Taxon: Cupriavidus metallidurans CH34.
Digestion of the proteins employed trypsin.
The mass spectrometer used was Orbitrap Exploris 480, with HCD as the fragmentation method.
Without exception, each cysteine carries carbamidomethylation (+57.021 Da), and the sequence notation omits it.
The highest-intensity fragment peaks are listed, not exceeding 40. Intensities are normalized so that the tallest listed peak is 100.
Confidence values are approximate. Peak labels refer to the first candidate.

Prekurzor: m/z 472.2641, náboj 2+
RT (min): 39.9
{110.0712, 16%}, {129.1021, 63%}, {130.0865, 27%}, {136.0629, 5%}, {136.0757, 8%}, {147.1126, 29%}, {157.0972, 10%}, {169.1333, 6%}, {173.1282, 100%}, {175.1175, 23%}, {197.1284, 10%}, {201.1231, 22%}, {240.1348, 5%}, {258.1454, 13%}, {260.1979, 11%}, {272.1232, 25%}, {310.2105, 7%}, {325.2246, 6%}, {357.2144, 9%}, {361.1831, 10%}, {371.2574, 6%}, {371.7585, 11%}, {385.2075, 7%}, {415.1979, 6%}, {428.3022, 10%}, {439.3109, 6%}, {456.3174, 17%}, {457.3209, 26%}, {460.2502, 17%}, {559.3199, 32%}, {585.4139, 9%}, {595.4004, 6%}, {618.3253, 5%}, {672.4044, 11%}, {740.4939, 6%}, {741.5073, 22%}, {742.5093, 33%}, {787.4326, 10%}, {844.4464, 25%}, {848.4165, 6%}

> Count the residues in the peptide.
Residues: 9.

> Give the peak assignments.
y1	175.12
y3	361.18
y4	460.25
y5	559.32
y6	672.40
y7	787.43
y8	844.45
b2	157.10
b3	272.12
b4	385.21
a2	129.10
a4	357.21

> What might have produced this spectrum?
- VGDIVVADR (confidence 0.99)